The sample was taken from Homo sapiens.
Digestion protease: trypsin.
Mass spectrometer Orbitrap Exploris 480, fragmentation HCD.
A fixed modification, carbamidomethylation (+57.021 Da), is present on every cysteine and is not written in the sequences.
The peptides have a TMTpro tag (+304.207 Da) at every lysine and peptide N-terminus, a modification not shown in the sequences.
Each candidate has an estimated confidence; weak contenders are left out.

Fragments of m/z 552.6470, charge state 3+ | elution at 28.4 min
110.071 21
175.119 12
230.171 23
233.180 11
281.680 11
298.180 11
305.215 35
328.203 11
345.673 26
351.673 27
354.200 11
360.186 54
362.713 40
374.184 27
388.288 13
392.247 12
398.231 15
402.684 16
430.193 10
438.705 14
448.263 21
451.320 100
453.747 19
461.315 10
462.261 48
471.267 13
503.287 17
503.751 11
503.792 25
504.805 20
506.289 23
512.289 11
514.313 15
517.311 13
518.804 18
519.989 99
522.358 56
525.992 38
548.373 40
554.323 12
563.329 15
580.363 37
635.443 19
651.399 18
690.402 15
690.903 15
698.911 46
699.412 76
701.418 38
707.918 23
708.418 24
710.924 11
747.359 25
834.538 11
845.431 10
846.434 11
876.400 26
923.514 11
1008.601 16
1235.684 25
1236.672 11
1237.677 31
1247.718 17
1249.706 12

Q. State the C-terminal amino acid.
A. K = lysine.

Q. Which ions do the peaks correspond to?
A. 451.320 is y1 +K, 522.358 is y2 +A, 635.443 is y3 +I, 834.538 is y5 +AQ, 461.315 is b1 +R, 328.203 is b3^2+ +GH, 362.713 is b4-98^2+, 876.400 is b5-17, 398.231 is b5-98^2+, 438.705 is b5-17^2+, 923.514 is b6-98, 462.261 is b6-98^2+, 518.804 is b7-98^2+, 554.323 is b8-98^2+, 519.989 is parent-98^3+, 110.071 is Imm-H, 305.215 is intact tag

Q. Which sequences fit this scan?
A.
1. RGHS[Phospho]AQIAK 99%

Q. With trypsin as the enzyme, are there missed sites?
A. The sequence shows 1: after R1.

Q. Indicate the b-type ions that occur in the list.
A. b1 and b3.